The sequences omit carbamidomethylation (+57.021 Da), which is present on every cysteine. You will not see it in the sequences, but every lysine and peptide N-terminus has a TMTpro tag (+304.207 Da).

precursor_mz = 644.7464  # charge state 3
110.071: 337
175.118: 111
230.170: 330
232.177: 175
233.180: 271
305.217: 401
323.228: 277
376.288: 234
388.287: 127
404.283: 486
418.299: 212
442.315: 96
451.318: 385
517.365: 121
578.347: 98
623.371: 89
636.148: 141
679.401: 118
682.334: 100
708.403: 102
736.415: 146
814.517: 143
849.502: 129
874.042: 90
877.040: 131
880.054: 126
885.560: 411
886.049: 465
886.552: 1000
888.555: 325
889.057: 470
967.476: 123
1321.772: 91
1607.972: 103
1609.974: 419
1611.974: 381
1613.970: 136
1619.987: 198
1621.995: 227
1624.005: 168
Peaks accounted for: 451.318 y1, 442.315 y2++, 404.283 b1, 578.347 b3, 679.401 b4, 736.415 b5, 849.502 b6, 376.288 a1, 305.217 intact tag
Candidate: VSSTGLSLKK (99%)
PTMs: only the fixed ones
Monoisotopic mass: 1931.2237 Da
Share of listed intensity explained: 22%
Bonds covered: 7 of 9
From protein: Alpha-internexin (INA, Q16352)
Order taken from the database: S7-L8

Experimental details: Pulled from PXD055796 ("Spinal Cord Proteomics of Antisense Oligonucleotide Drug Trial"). organism=Homo sapiens. Conditions of this sample: run type: fraction series; material: spinal cord tissue; extract: high-pH reversed-phase peptide fraction; fraction: 43. Digestion protease: trypsin. The peptide ions were fragmented by HCD; the mass spectrometer was Orbitrap Astral.